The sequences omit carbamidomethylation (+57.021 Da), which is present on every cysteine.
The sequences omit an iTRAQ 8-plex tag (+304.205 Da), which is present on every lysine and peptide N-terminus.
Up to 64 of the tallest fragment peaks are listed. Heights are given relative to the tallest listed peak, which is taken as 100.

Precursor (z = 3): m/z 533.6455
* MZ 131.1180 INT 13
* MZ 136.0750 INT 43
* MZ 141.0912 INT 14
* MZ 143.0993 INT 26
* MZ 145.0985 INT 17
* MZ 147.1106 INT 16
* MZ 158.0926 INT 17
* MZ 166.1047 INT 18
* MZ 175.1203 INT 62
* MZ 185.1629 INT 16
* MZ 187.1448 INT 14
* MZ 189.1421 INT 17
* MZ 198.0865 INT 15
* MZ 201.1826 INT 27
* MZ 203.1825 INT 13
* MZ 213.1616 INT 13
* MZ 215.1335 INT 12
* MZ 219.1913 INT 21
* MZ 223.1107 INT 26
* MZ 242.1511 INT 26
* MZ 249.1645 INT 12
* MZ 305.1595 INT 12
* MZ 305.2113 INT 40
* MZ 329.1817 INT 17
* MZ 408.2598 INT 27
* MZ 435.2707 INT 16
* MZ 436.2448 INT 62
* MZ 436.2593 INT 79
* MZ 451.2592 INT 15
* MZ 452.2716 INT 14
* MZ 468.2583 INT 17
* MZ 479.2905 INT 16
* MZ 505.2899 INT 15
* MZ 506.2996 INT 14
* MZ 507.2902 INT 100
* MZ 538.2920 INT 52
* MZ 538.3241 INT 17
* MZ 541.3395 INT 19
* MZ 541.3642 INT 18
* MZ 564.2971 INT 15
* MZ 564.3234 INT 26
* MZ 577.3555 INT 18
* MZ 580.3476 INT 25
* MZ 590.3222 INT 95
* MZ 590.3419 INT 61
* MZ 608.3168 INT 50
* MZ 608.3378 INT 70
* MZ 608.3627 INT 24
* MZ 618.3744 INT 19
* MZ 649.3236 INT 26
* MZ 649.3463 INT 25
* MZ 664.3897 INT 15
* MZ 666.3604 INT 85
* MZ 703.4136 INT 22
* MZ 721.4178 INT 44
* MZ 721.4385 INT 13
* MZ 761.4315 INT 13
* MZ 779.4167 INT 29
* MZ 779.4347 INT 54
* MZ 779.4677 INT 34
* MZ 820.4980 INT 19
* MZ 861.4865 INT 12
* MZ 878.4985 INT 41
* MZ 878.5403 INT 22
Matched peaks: 175.1203 -> y1 | 451.2592 -> y3 | 538.2920 -> y4 | 666.3604 -> y5 | 779.4347 -> y6 | 878.4985 -> y7 | 436.2593 -> b1 | 507.2902 -> b2 | 608.3378 -> b3 | 721.4178 -> b4 | 820.4980 -> b5 | 158.0926 -> y1-NH3 | 649.3236 -> y5-NH3 | 761.4315 -> y6-H2O | 861.4865 -> y7-NH3 | 590.3222 -> b3-H2O | 703.4136 -> b4-H2O | 408.2598 -> a1 | 479.2905 -> a2 | 580.3476 -> a3 | 185.1629 -> int(IV-CO) | 213.1616 -> int(IV) | 242.1511 -> int(LQ) | 329.1817 -> int(LQS) | 136.0750 -> immonium Y | 305.2113 -> intact tag
Shortlist:
1. MATIVLQSYLR - 99%
Error: -1.4 ppm; Bonds covered: 9 of 10; From protein: Myosin VA (MYO5A, A0ABI7XB89); Position in protein: 839-849; Organism: Felis catus; Neutral mass: 1597.915 Da; Order not shown by the fragments: Y9-L10

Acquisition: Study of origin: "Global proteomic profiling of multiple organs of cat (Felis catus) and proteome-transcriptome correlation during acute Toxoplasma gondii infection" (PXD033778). Sample source (organism): Felis catus. Sample details: time: 7 days post-infection. Proteins were digested with trypsin. Recorded on TripleTOF 5600.